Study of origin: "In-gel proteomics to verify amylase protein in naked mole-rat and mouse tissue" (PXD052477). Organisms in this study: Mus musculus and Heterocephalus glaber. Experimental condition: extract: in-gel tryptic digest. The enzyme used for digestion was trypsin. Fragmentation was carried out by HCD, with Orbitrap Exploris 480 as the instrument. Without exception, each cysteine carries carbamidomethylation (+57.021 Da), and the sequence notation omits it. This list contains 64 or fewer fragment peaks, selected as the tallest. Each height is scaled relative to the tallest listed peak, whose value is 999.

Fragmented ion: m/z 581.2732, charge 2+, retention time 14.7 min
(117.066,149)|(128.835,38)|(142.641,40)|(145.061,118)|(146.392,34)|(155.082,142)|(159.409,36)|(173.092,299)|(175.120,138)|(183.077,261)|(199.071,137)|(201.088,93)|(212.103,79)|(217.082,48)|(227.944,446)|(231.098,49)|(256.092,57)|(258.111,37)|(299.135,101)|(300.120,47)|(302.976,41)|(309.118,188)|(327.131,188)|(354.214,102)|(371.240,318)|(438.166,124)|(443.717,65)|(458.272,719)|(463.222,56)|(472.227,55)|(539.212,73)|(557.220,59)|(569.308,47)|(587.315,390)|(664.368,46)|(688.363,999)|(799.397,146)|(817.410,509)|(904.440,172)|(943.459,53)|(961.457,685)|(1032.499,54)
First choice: EAGSETESPVR
Chance of being right: 99%
Mods: none
Chemical formula: C46H76N14O21
Calculated monoisotopic mass: 1160.5309 Da
Mass error: +0.8 ppm
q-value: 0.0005
Peaks accounted for:
m/z 175.120: y1
m/z 371.240: y3
m/z 458.272: y4
m/z 587.315: y5
m/z 688.363: y6
m/z 817.410: y7
m/z 904.440: y8
m/z 961.457: y9
m/z 1032.499: y10
m/z 201.088: b2
m/z 258.111: b3
m/z 354.214: y3-NH3
m/z 569.308: y5-H2O
m/z 799.397: y7-H2O
m/z 443.717: y8-H2O++
m/z 943.459: y9-H2O
m/z 472.227: y9-H2O++
m/z 183.077: b2-H2O
m/z 327.131: b4-H2O
m/z 557.220: b6-H2O
m/z 173.092: a2
m/z 117.066: int GS-CO
m/z 145.061: int GS
m/z 199.071: int SE-H2O
m/z 217.082: int SE
m/z 231.098: int ET